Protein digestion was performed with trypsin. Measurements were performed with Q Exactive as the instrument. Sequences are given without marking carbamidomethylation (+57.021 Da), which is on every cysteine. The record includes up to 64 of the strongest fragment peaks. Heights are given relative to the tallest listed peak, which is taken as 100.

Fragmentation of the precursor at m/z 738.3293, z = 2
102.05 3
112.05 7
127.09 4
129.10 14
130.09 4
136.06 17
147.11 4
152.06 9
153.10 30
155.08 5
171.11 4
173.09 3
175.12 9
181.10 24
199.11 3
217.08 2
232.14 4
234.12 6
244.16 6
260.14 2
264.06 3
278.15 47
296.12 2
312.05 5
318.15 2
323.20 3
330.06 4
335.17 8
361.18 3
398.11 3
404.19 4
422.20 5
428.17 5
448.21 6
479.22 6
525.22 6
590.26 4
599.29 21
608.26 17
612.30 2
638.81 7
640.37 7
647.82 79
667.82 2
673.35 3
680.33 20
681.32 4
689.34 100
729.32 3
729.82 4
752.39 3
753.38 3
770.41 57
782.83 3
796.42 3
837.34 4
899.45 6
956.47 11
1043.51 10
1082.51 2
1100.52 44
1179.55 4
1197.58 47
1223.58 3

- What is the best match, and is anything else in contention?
  T(+79.97)PPGSGEPPKSGER, probability 99%

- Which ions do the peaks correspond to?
  parent-H3PO4(2+) (689.34) | y13(2+) (647.82) | y7 (770.41) | y12 (1197.58) | b3-H3PO4 (278.15) | y11 (1100.52) | b2-H3PO4 (181.10) | y12(2+) (599.29) | b7-H3PO4 (608.26) | y9 (956.47) | y10 (1043.51) | y1 (175.12) | b4-H3PO4 (335.17) | y13-H2O(2+) (638.81) | b6-H3PO4 (479.22) | y4 (448.21) | internal PPGSGE (525.22) | y8 (899.45) | internal PGSGE (428.17) | internal PG (155.08) | b5-H3PO4 (422.20) | internal PG-CO (127.09) | parent-H2O(2+) iso1 (729.82) | y6 (673.35) | y7-NH3 (753.38) | y3 (361.18) | imm E (102.05) | internal PPK (323.20) | parent-H2O(2+) (729.32) | y11-H2O (1082.51)

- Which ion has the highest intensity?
  The ion parent-H3PO4(2+) accounts for m/z 689.34: the whole peptide after loss of phosphoric acid.

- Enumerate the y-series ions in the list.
  y1, y3, y4, y6, y7, y8, y9, y10, y11, y12 and y13.